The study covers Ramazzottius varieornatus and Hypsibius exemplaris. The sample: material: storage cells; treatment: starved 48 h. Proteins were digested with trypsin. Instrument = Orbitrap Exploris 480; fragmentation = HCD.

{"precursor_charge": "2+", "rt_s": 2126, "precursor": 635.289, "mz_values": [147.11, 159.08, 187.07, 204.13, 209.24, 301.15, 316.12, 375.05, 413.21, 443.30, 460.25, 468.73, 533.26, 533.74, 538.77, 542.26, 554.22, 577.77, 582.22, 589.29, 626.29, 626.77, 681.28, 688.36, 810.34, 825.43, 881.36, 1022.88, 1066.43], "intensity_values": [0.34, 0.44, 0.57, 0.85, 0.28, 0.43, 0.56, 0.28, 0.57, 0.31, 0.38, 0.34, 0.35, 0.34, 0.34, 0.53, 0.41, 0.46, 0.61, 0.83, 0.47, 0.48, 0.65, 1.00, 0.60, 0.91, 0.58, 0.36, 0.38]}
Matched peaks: 147.11 -> y1, 204.13 -> y2, 460.25 -> y5, 589.29 -> y6, 688.36 -> y7, 825.43 -> y8, 413.21 -> y8^2+, 542.26 -> y10^2+, 577.77 -> y11^2+, 187.07 -> b2, 316.12 -> b3, 582.22 -> b5, 681.28 -> b6, 810.34 -> b7, 881.36 -> b8, 1066.43 -> b10, 301.15 -> y3-NH3, 468.73 -> y9-H2O^2+, 533.26 -> y10-H2O^2+, 533.74 -> y10-NH3^2+, 159.08 -> a2, 554.22 -> a5, 626.29 -> precursor-H2O^2+, 626.77 -> precursor-NH3^2+
First choice: DAEEHVEAANGK
Conf.: 99%
Modified residues: none; Calculated monoisotopic mass: 1268.5633 Da; Bond coverage: 10 of 11; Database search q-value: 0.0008; Precursor neutral mass: 1268.563 Da; Cleavage: one end was not made by the enzyme; Order not shown by the fragments: A9-N10